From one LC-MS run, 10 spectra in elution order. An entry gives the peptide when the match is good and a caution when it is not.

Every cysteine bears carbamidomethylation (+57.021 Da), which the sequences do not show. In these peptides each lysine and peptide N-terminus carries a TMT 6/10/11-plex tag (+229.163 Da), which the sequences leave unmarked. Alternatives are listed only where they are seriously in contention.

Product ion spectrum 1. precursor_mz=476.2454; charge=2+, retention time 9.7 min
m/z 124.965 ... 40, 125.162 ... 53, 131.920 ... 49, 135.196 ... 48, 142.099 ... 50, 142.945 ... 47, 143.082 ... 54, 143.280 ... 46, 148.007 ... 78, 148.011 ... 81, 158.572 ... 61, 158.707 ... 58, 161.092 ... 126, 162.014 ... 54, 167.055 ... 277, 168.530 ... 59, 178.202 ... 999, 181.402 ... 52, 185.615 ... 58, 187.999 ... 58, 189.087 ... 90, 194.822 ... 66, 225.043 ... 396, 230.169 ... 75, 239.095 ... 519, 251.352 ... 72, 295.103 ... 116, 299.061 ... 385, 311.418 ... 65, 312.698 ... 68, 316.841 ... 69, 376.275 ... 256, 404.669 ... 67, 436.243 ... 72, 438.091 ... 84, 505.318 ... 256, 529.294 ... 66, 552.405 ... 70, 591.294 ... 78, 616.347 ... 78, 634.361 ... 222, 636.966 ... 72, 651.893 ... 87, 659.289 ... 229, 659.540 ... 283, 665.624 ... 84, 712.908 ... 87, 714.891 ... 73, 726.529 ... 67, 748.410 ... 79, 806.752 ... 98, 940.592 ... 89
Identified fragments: nothing assigned
Candidates: no confident match

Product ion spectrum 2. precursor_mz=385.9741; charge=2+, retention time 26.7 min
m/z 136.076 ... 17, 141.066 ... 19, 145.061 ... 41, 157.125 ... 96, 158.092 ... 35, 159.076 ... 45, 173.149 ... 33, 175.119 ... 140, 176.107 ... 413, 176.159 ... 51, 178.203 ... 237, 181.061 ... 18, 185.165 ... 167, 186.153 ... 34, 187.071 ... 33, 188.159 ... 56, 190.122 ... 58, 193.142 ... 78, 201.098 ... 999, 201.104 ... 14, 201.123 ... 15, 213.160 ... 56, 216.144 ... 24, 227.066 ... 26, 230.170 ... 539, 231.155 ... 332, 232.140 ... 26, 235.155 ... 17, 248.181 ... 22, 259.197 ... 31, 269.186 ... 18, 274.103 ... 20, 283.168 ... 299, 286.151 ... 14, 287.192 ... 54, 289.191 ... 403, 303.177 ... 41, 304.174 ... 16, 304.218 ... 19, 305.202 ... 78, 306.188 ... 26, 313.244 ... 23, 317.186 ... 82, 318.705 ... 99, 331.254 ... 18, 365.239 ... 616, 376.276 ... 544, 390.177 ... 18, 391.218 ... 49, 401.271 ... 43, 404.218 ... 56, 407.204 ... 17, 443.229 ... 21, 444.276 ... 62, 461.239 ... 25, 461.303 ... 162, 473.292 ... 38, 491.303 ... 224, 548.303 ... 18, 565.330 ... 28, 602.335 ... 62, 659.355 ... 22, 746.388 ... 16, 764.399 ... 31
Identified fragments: nothing assigned
Candidates: unknown

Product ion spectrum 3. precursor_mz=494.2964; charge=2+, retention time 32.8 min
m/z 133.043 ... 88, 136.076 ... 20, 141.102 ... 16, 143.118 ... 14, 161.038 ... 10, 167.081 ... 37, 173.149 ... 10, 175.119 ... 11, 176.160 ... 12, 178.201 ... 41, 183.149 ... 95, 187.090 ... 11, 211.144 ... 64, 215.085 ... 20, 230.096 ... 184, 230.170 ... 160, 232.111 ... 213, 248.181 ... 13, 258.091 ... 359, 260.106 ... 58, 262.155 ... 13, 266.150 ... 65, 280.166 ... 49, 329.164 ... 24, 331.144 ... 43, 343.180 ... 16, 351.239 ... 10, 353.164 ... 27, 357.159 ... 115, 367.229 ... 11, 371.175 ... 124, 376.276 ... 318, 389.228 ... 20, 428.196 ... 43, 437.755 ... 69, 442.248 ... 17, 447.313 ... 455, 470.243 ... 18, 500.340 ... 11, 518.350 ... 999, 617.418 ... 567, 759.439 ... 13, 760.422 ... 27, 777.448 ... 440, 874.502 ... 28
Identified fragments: nothing assigned
Candidates: unknown

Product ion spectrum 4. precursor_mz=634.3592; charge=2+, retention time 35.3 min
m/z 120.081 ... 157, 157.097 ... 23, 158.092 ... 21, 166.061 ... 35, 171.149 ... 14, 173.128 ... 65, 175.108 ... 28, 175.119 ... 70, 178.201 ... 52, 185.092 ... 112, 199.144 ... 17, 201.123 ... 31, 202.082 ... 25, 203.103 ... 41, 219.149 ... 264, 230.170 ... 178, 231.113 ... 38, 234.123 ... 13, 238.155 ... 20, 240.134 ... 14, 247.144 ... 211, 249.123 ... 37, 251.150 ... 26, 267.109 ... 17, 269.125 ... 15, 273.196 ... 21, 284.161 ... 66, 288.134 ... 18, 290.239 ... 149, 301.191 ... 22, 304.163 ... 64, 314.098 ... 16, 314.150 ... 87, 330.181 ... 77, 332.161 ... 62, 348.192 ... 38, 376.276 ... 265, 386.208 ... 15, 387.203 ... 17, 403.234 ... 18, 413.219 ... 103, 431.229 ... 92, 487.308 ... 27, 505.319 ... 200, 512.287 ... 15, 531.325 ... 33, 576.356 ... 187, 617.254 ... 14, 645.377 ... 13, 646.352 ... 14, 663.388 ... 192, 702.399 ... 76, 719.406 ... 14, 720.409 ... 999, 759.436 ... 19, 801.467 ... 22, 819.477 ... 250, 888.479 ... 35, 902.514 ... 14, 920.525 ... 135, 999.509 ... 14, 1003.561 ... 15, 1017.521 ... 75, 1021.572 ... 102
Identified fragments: nothing assigned
Candidates: unidentified

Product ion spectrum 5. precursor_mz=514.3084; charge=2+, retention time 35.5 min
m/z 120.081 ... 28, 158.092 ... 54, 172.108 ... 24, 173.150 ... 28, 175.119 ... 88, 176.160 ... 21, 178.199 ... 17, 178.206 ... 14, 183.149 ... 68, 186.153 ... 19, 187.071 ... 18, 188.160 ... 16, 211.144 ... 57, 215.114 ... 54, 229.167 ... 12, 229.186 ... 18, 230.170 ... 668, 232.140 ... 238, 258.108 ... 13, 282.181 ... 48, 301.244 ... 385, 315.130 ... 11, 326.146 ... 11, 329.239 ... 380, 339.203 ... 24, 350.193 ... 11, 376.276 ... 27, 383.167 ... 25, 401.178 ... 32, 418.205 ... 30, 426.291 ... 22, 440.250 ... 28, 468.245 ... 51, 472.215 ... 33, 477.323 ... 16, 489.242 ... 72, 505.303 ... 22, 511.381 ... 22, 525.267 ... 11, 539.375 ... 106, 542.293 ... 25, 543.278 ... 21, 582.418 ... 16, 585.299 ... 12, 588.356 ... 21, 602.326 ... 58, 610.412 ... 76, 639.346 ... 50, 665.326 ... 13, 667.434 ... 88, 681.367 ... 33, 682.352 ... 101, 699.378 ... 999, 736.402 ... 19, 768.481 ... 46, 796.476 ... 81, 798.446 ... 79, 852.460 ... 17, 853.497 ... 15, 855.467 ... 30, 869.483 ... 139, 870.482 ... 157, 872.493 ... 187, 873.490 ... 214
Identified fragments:
- 175.119: y1
- 232.140: y2
- 418.205: y4
- 489.242: y5
- 602.326: y6
- 699.378: y7
- 350.193: y7++
- 329.239: b1
- 426.291: b2
- 539.375: b3
- 610.412: b4
- 667.434: b5
- 796.476: b6
- 853.497: b7
- 158.092: y1-NH3
- 215.114: y2-NH3
- 401.178: y4-NH3
- 472.215: y5-NH3
- 585.299: y6-NH3
- 681.367: y7-H2O
- 682.352: y7-NH3
- 301.244: a1
- 511.381: a3
- 582.418: a4
- 768.481: a6
- 505.303: parent-H2O++
- 183.149: int. PL-CO
- 187.071: int. GE
- 211.144: int. PL
- 258.108: int. AGE
- 282.181: int. PLA
- 315.130: int. AGEG
- 339.203: int. PLAG
- 468.245: int. PLAGE
- 525.267: int. PLAGEG
- 230.170: intact tag
Candidates:
1. VPLAGEGR [0.99]
Formula: C42[13C]4H79N12[15N]O13
Backbone bonds with an ion: 7 of 7
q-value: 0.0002

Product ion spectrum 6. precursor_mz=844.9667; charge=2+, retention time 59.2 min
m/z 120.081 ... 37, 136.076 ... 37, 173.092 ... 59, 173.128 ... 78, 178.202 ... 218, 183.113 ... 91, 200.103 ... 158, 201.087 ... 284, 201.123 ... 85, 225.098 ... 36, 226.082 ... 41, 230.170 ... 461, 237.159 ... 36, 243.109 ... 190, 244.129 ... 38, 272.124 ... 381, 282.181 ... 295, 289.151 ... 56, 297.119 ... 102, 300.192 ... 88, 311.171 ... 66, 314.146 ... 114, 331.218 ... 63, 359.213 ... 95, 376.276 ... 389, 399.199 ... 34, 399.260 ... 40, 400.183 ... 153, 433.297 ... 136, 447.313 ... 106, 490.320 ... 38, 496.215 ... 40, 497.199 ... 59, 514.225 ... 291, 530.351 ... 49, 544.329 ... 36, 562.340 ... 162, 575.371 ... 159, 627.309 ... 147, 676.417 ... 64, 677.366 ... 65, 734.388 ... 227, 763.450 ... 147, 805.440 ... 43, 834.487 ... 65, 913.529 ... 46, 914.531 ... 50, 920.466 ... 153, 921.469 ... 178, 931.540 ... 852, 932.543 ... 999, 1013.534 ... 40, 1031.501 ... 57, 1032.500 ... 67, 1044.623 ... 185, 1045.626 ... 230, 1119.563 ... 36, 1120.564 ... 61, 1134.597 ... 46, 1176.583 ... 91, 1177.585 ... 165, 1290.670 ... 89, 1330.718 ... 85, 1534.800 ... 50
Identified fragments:
- 376.276: y1
- 490.320: y2
- 805.440: y4
- 1134.597: y7
- 1330.718: y9
- 359.213: b1
- 1013.534: b7
- 331.218: a1
- 230.170: intact tag
Candidates:
1. EPVSLEEWNK [0.90]
Formula: C71[13C]8H123N15[15N]2O23
Backbone bonds with an ion: 6 of 9
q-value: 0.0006

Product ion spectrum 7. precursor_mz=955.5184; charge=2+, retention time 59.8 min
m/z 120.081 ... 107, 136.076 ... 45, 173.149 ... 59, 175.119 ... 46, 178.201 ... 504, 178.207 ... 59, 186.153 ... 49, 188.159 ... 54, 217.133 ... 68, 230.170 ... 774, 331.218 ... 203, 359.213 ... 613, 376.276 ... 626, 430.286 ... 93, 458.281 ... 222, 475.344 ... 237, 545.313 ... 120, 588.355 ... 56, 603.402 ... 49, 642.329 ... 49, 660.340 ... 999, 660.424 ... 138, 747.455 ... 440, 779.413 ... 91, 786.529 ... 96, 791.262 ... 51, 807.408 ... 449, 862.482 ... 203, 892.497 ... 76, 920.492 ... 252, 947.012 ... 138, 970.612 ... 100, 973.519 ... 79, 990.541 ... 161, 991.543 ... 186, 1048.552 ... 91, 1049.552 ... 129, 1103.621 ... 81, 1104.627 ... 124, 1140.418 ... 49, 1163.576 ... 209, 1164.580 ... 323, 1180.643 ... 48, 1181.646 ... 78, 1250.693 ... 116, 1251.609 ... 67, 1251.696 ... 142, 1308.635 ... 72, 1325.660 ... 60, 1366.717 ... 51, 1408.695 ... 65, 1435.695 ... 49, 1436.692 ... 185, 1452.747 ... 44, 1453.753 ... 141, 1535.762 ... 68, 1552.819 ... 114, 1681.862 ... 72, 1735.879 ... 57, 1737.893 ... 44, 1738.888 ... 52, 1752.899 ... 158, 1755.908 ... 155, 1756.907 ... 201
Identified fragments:
- 376.276: y1
- 475.344: y2
- 603.402: y3
- 660.424: y4
- 747.455: y5
- 862.482: y6
- 990.541: y7
- 1103.621: y8
- 1250.693: y9
- 1452.747: y11
- 359.213: b1
- 458.281: b2
- 545.313: b3
- 660.340: b4
- 807.408: b5
- 920.492: b6
- 1048.552: b7
- 1163.576: b8
- 1435.695: b11
- 973.519: y7-NH3
- 642.329: b4-H2O
- 331.218: a1
- 430.286: a2
- 779.413: a5
- 892.497: a6
- 120.081: imm. F
- 230.170: intact tag
- 991.543: y7 M+1
- 1251.696: y9 M+1
Candidates:
1. EVSDFIQDSGQVK [0.99]
Formula: C78[13C]8H138N18[15N]2O28
Backbone bonds with an ion: 12 of 12
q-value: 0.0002

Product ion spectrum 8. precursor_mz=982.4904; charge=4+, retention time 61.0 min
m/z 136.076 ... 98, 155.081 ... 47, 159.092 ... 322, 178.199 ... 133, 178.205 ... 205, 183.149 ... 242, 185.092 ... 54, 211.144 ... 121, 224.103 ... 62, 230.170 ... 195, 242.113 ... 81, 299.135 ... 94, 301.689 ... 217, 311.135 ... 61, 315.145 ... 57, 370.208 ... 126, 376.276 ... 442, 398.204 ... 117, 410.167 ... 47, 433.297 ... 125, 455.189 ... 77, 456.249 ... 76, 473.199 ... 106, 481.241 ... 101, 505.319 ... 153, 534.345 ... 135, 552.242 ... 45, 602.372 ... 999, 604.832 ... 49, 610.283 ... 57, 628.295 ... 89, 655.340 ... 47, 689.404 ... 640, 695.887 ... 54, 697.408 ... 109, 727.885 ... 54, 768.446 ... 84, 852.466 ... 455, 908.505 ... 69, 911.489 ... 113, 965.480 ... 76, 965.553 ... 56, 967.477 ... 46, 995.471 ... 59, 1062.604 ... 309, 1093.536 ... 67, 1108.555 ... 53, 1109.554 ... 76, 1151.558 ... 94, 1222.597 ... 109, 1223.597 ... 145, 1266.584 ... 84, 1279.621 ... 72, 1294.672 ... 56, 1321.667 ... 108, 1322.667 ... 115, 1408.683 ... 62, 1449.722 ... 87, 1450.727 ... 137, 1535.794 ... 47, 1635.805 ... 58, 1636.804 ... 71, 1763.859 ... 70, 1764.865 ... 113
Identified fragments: nothing assigned
Candidates: no peptide assigned

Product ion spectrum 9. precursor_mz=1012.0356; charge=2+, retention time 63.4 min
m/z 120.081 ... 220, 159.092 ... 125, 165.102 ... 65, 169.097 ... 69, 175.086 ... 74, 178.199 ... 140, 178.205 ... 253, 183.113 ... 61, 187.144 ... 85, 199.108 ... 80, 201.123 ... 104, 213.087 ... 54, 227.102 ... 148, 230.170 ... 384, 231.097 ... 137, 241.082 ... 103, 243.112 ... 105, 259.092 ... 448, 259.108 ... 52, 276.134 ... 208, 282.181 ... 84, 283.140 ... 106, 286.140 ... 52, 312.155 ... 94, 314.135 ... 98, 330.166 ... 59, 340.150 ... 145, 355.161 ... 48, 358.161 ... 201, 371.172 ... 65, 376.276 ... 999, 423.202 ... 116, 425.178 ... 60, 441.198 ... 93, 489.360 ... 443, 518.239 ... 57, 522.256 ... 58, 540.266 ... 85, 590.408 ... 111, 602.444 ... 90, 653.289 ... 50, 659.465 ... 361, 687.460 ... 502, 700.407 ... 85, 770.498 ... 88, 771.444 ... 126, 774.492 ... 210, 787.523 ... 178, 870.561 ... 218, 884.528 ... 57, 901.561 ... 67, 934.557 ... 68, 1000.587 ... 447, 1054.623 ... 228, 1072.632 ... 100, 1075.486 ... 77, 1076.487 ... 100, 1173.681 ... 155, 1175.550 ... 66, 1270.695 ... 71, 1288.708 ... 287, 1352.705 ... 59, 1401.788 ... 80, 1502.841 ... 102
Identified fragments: nothing assigned
Candidates: not identified

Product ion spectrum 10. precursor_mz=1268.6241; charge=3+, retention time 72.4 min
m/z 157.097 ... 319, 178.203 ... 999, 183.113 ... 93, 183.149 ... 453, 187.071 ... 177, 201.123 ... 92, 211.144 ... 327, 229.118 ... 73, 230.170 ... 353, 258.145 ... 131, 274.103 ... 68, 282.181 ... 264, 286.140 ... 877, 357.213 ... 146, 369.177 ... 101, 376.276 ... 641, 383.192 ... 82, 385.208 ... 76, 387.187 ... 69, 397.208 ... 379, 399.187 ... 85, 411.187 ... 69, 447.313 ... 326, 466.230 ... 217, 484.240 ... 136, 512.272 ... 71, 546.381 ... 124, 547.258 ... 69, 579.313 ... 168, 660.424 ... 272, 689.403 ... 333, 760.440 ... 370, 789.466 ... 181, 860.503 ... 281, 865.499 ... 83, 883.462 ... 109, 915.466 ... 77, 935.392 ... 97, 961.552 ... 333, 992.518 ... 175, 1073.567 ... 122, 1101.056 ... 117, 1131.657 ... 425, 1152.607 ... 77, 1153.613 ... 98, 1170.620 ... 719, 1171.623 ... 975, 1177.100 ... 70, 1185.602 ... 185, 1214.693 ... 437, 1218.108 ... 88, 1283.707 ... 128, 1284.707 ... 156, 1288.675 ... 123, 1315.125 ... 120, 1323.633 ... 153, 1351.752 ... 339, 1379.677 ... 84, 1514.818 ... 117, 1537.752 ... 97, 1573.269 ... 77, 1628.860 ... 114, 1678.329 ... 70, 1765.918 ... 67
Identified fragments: nothing assigned
Candidates: unknown

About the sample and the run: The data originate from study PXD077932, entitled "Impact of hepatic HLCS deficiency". The origin of the sample is Mus musculus. The sample: run type: fraction series; material: liver; genotype: Hlcs floxed; time: 24 h fasted; tmt mix: eGFP-injected control and iCre-injected Hlcs liver knockout; fraction: 13. The digestion used trypsin. Data were collected with HCD fragmentation on Orbitrap Fusion Lumos.